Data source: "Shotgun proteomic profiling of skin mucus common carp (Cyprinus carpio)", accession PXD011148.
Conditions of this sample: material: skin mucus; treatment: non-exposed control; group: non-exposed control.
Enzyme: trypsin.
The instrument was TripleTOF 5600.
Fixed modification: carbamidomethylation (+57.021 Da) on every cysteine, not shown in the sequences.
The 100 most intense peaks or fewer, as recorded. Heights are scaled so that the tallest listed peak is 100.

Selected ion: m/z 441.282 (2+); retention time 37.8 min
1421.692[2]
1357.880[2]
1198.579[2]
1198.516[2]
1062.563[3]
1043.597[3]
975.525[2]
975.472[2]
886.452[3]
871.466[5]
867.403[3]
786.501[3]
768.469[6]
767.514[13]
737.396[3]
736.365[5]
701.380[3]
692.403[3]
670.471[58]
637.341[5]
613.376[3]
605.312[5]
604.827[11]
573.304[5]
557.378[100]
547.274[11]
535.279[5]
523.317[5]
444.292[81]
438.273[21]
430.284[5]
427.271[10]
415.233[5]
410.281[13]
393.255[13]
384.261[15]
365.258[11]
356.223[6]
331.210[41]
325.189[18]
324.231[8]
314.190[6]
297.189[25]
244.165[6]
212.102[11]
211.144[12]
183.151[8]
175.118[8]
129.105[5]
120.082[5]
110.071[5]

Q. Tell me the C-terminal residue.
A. R = arginine.

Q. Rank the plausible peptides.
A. GGPLLIGVR
Reliability: 99%

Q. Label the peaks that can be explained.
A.
175.12 → y1
183.15 → int. PL-CO
211.14 → int. PL
212.10 → b3
324.23 → int. PLL
325.19 → b4
331.21 → y3
384.26 → y7++
427.27 → y4-NH3
438.27 → b5
444.29 → y4
557.38 → y5
670.47 → y6
767.51 → y7

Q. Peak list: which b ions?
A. b3, b4 and b5.

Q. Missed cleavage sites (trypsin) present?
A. Zero.